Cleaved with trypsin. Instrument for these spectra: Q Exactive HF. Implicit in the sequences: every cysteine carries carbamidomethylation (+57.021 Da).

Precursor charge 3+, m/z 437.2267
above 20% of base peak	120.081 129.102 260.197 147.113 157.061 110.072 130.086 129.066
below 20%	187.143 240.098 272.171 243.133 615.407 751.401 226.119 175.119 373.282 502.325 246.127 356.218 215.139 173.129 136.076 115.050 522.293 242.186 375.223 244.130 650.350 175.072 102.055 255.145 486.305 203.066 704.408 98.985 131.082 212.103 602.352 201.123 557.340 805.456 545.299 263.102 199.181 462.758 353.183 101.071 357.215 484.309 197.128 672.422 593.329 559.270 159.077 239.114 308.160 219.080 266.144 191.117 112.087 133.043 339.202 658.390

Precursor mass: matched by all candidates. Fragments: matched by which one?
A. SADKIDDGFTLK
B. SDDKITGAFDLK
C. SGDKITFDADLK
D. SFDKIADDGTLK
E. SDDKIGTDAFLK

Chosen: B (SDDKITGAFDLK). Matches among the b and y ions: 3 for A, 9 for B, 3 for C, 2 for D and 6 for E.

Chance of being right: 99%
Fragment assignments: 147.113: y1, 260.197: y2, 375.223: y3, 522.293: y4, 593.329: y5, 650.350: y6, 751.401: y7, 203.066: b2, 559.270: b5, 129.102: y1-18, 130.086: y1-17, 242.186: y2-18, 357.215: y3-18, 545.299: y10-18(2+), 175.072: a2, 120.081: imm F